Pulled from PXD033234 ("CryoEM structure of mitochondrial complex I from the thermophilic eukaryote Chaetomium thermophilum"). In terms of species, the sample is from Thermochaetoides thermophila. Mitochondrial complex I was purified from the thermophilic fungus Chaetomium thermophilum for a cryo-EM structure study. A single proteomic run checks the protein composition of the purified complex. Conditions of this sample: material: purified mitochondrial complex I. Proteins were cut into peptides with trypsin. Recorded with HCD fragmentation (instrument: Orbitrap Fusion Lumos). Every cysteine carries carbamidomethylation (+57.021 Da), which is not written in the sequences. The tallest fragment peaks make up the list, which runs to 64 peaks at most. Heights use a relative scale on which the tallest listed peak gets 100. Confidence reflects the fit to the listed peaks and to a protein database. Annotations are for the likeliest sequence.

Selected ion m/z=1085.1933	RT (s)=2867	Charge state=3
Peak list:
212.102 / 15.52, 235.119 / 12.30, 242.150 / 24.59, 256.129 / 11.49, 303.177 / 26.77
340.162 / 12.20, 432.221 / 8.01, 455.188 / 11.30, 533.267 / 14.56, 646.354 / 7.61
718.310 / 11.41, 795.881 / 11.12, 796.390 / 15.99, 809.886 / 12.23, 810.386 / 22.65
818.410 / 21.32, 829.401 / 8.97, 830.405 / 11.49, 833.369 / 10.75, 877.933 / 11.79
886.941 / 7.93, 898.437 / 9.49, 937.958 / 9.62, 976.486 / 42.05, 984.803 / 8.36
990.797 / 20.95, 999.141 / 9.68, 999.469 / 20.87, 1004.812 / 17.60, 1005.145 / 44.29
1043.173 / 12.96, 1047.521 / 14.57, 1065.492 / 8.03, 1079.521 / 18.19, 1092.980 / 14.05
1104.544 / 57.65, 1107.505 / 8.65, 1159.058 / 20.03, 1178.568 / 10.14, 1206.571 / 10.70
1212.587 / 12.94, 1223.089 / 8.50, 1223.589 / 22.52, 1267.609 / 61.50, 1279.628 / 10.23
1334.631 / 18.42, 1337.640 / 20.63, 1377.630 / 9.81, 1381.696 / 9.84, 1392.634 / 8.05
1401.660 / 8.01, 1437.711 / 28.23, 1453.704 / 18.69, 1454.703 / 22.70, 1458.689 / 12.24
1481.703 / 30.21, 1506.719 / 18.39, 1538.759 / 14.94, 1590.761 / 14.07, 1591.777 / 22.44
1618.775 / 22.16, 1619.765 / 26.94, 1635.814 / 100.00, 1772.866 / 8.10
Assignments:
PN internal 212.102
HP internal 235.119
b3 242.150
PTG internal 256.129
y3 303.177
PNQ internal 340.162
y4 432.221
PNQD internal 455.188
y5 533.267
y6 646.354
b14^2+ 809.886
b14^2+ iso1 810.386
y16^2+ 818.410
y17-H2O^2+ 877.933
y17^2+ 886.941
y9 976.486
y27^3+ 1004.812
y27^3+ iso1 1005.145
y10 1047.521
parent-NH3^3+ 1079.521
y11 1104.544
b10 1107.505
b22-H2O^2+ 1159.058
b11 1206.571
y22^2+ 1223.089
y22^2+ iso1 1223.589
y12 1267.609
y23^2+ 1279.628
b12 1334.631
y14 1437.711
a13 1453.704
a13 iso1 1454.703
b13 1481.703
y27^2+ 1506.719
y15 1538.759
a14 1590.761
y29^2+ 1591.777
b14 1618.775
b14 iso1 1619.765
y16 1635.814
y17 1772.866
Peptide call: AGLPNQDLEFVQFHPTGIYGAGCLITEGAR plus a sodium ion in place of a proton (+21.982 Da), site not determined [fairly confident]
Species: Chaetomium thermophilum
Measured neutral mass: 3252.558 Da